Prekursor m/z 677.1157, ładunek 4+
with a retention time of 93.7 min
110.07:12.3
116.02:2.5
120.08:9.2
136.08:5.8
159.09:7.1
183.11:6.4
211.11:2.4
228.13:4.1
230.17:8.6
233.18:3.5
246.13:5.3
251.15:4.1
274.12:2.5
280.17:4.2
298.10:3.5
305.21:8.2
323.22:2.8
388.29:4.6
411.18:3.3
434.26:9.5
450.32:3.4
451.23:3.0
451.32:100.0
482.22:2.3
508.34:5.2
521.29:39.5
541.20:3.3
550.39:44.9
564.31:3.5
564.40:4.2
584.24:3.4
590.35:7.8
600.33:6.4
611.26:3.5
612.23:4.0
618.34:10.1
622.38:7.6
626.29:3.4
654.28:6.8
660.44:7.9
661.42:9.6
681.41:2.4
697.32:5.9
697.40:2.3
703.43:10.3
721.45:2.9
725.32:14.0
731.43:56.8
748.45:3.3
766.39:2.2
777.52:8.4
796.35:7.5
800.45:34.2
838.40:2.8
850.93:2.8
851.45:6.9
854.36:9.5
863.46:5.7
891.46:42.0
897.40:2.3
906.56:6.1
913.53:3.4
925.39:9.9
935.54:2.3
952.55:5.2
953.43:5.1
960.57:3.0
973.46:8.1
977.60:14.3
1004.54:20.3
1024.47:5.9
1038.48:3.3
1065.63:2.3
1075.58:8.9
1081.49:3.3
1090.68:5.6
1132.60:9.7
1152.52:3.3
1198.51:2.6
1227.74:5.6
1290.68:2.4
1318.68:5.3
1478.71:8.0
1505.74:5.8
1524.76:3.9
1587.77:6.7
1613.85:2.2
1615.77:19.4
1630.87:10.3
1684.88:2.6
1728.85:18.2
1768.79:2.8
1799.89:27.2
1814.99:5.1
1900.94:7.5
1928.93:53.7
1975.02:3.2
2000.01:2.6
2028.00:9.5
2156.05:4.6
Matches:
1) [TMTpro]-ESPLC[Carbamidomethyl]IAGWC[Carbamidomethyl]HLAEVQVK[TMTpro] (high)
Modifications: a TMTpro tag on the N-terminus, carbamidomethylation on C5, carbamidomethylation on C10 and a TMTpro tag on K18
Intensity explained: 72%
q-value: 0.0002
Neutral mass: 2704.434 Da
Order taken from the database: none
Marked peaks: 451.32 y_1, 550.39 y_2, 777.52 y_4, 906.56 y_5, 977.60 y_6, 1090.68 y_7, 1227.74 y_8, 1630.87 y_11, 1814.99 y_13, 1975.02 y_14, 434.26 b_1, 521.29 b_2, 618.34 b_3, 731.43 b_4, 891.46 b_5, 1004.54 b_6, 1075.58 b_7, 1132.60 b_8, 1318.68 b_9, 1478.71 b_10, 1615.77 b_11, 1728.85 b_12, 1799.89 b_13, 1928.93 b_14, 2028.00 b_15, 2156.05 b_16, 660.44 y_3-H2O, 661.42 y_3-NH3, 960.57 y_6-NH3, 1613.85 y_11-NH3, 1684.88 y_12-NH3, 600.33 b_3-H2O, 590.35 a_3, 703.43 a_4, 863.46 a_5, 1290.68 a_9, 1587.77 a_11, 1900.94 a_14, 2000.01 a_15, 228.13 VQ internal, 246.13 LC[Carbamidomethyl]-CO internal, 251.15 HL internal, 274.12 LC[Carbamidomethyl] internal, 298.10 C[Carbamidomethyl]H internal, 411.18 C[Carbamidomethyl]HL internal, 451.23 HLAE internal, 482.22 C[Carbamidomethyl]HLA internal, 541.20 GWC[Carbamidomethyl]H internal, 110.07 imm. H, 159.09 imm. W, 305.21 intact tag

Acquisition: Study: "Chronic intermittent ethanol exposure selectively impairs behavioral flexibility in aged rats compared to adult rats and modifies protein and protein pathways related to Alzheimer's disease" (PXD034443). Taxon: Rattus norvegicus. The protease used was trypsin. Spectra were acquired on Q Exactive HF.